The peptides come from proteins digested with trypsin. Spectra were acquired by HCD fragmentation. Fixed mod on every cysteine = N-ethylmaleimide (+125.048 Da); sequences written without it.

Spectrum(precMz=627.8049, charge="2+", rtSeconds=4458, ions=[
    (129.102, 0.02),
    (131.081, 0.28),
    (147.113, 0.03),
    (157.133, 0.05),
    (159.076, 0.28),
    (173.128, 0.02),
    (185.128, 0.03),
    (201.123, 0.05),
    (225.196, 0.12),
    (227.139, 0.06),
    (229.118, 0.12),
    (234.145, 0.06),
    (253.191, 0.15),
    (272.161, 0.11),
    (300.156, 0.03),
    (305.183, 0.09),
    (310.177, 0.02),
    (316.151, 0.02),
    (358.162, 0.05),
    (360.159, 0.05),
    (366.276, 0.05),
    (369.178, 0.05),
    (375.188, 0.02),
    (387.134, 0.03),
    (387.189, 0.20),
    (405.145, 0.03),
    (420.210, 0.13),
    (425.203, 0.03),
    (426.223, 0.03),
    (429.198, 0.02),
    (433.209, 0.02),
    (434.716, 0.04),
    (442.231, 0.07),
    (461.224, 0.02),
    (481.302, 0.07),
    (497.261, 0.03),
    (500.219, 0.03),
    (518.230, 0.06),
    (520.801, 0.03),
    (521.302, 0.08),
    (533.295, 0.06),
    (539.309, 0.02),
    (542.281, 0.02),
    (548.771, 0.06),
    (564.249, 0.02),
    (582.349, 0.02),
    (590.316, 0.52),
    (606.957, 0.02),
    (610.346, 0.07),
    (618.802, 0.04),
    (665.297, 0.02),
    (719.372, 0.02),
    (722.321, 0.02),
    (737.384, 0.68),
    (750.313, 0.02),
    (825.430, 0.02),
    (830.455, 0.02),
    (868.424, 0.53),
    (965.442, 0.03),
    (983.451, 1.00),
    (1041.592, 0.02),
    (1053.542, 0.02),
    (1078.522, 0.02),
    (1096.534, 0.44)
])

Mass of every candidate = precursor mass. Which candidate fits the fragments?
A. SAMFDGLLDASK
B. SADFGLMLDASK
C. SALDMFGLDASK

(C)
Tally of matched b and y ions: 9 for A, 9 for B and 18 for C.

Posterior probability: 99%
Interpreted peaks: y1 147.11; y2 234.15; y3 305.18; y4 420.21; y5 533.30; y6 590.32; y7 737.38; y8 868.42; y8 2+ 434.72; y9 983.45; y10 1096.53; y10 2+ 548.77; b2 159.08; b3 272.16; b4 387.19; b5 518.23; b6 665.30; b7 722.32; y1-H2O 129.10; y7-H2O 719.37; y9-H2O 965.44; y10-H2O 1078.52; b4-H2O 369.18; b5-H2O 500.22; a2 131.08; parent-H2O 2+ 618.80; int(AL-CO) 157.13; int(AL) 185.13; int(LD-CO) 201.12; int(LD) 229.12; int(ALD) 300.16; int(LDM) 360.16; int(FGLD) 433.21